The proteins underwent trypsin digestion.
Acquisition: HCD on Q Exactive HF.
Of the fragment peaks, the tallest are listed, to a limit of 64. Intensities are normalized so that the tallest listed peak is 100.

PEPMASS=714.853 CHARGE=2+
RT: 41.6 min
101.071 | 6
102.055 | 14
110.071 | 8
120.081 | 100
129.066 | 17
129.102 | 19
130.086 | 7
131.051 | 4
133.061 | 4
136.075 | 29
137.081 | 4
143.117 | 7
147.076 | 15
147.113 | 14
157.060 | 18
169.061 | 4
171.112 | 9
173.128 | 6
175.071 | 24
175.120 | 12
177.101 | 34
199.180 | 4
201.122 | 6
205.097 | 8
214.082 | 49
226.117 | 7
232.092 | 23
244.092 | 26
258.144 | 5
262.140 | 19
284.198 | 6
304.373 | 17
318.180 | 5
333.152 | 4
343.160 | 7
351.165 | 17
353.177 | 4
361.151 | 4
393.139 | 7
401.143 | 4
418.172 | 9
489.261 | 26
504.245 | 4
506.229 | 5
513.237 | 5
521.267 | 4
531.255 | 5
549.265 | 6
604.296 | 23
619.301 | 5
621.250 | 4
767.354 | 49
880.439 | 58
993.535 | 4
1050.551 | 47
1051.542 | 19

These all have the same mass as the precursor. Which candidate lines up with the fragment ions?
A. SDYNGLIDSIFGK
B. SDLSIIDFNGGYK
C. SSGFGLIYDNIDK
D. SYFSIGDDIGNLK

The answer is C, SSGFGLIYDNIDK.

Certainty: 0.99
Explained peaks:
- y1, 147.113
- y2, 262.140
- y4, 489.261
- y5, 604.296
- y6, 767.354
- y7, 880.439
- y8, 993.535
- y9, 1050.551
- b2, 175.071
- b3, 232.092
- b6, 549.265
- y1-18, 129.102
- y1-17, 130.086
- y11-17^2+, 619.301
- b2-18, 157.060
- b3-18, 214.082
- b4-18, 361.151
- b5-18, 418.172
- b6-18, 531.255
- a2, 147.076
- a6, 521.267
- GL-28 internal, 143.117
- GL internal, 171.112
- GF-28 internal, 177.101
- GF internal, 205.097
- GLI internal, 284.198
- FGL internal, 318.180
- DNI internal, 343.160
- YDN internal, 393.139
- F immonium, 120.081
- Y immonium, 136.075